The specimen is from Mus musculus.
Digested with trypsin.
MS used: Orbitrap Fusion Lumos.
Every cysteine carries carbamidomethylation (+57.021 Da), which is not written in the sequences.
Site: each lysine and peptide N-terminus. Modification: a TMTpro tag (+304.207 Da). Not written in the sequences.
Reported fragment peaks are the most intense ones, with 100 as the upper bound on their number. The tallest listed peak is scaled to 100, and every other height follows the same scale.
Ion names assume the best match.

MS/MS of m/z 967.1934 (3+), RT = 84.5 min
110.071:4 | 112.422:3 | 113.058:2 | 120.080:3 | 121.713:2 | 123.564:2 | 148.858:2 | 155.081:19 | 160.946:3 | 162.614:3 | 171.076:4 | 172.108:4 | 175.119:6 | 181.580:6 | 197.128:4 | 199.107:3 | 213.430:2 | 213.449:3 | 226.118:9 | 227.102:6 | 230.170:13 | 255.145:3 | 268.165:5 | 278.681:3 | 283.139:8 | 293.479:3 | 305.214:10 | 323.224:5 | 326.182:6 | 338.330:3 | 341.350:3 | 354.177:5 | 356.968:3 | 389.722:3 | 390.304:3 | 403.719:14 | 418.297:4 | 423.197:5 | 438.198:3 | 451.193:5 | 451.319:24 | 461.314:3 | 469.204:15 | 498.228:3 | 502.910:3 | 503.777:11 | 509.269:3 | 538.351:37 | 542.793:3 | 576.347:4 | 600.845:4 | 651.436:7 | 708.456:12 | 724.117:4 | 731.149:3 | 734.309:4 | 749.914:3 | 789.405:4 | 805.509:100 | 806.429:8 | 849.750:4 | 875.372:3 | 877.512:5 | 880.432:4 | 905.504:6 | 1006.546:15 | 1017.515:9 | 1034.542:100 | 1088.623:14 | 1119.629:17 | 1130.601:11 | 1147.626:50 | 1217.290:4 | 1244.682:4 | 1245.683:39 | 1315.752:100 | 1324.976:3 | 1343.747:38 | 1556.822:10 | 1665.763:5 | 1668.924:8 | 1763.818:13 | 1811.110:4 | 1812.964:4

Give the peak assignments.
451.319 [y(1) +K], 538.351 [y(2) +S], 651.436 [y(3) +L], 708.456 [y(4) +G], 805.509 [y(5) +P], 1088.623 [y(8) +GPE], 1556.822 [y(14)], 461.314 [b(1) +R], 806.429 [b(4) +ESE], 403.719 [b(4) 2+], 905.504 [b(5) +V], 1034.542 [b(6) +E], 1147.626 [b(7) +L], 1244.682 [b(8) +P], 1343.747 [b(9) +V], 789.405 [b(4)-NH3], 1017.515 [b(6)-NH3], 1130.601 [b(7)-NH3], 1006.546 [a(6)], 1119.629 [a(7)], 1315.752 [a(9)], 155.081 [int(PG)], 197.128 [int(PV)], 199.107 [int(PE-CO)], 226.118 [int(PGA)], 227.102 [int(PE)], 268.165 [int(PGL)], 283.139 [int(PGAG)], 354.177 [int(PGAGA)], 469.204 [int(PGAGAD)], 305.214 [tag ion]

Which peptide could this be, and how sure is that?
RESEVELPVPGAGADGPEPGLSK (99%)

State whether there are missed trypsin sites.
The enzyme failed to cut after R1, giving a count of 1.